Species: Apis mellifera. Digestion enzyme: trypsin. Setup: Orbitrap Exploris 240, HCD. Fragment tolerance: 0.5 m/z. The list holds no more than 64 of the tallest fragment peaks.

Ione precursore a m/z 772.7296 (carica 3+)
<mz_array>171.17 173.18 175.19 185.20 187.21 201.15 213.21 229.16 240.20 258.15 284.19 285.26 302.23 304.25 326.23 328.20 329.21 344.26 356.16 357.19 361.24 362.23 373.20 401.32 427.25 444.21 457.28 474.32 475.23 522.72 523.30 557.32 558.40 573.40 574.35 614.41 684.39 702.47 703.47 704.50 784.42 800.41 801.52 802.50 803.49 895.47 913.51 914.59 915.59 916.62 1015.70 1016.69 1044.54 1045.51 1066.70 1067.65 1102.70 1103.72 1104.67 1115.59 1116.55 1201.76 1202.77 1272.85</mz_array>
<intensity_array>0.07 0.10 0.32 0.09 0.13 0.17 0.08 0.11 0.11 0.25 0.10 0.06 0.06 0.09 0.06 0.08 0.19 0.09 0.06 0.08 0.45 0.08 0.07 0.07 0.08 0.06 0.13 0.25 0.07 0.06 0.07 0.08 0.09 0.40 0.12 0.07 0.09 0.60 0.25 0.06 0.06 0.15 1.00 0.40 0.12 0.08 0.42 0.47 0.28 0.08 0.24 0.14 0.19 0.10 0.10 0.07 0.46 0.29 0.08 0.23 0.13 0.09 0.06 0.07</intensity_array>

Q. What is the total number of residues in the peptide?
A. 22 amino acid residues.

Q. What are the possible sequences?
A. AEGVQEDALMAVSTLVEVLGER [firm]

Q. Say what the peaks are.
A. 175.19: y1 +R, 304.25: y2 +E, 361.24: y3 +G, 474.32: y4 +L, 573.40: y5 +V, 702.47: y6 +E, 801.52: y7 +V, 401.32: y7²⁺, 914.59: y8 +L, 1015.70: y9 +T, 1102.70: y10 +S, 1201.76: y11 +V, 1272.85: y12 +A, 201.15: b2 +AE, 258.15: b3 +G, 357.19: b4 +V, 614.41: b6 +QE, 800.41: b8 +DA, 913.51: b9 +L, 1044.54: b10 +M, 1115.59: b11 +A, 558.40: b11²⁺, 344.26: y3-NH3, 684.39: y6-H2O, 784.42: y7-NH3, 240.20: b3-H2O, 895.47: b9-H2O, 173.18: a2, 329.21: a4, 362.23: y3 M+1, 475.23: y4 M+1, 574.35: y5 M+1, 703.47: y6 M+1, 802.50: y7 M+1, 915.59: y8 M+1, 1016.69: y9 M+1, 1045.51: b10 M+1, 1103.72: y10 M+1, 1116.55: b11 M+1, 1202.77: y11 M+1

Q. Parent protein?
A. Importin subunit beta-1 isoform X1 (LOC410447, A0A7M7GQZ3), residues 628 to 649.